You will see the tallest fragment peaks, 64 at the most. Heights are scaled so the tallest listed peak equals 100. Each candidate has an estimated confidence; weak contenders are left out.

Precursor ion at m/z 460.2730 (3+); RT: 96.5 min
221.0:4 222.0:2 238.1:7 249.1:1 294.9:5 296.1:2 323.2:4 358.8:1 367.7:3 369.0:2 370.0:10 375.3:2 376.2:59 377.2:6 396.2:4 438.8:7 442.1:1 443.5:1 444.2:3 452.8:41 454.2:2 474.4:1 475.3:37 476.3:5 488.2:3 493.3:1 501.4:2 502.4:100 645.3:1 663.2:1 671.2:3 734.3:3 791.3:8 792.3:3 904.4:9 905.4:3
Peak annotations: y2(2+) (238.1), y3(2+) (294.9), b6(2+) (367.7), b3 (369.0), y1 (376.2), y1 M+1 (377.2), b7(2+) (396.2), b8(2+) (452.8), y2 (475.3), y2 M+1 (476.3), b9(2+) (502.4), b5 (663.2), b6 (734.3), b7 (791.3), b7 M+1 (792.3), b8 (904.4), b8 M+1 (905.4)
Candidates, best first:
* DRPFFAGLVK[+229.1629]	0.99
PTMs: a TMT 6/10/11-plex tag on K10; Elemental formula: C63[13C]4H104N15[15N]O15; Monoisotopic mass: 1377.7972 Da; Explained intensity: 85%; Residues whose order the peaks leave open: D1-P3

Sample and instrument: The sample was taken from Homo sapiens. Conditions of this sample: strain: SH-SY5Y; material: cell lysate; extract: streptavidin enrichment of probe-labelled proteins. Digestion of the proteins employed trypsin. The spectra come from Orbitrap Fusion Lumos, and fragmentation was by CID. Low-resolution MS/MS; allow 0.5 m/z on fragment masses.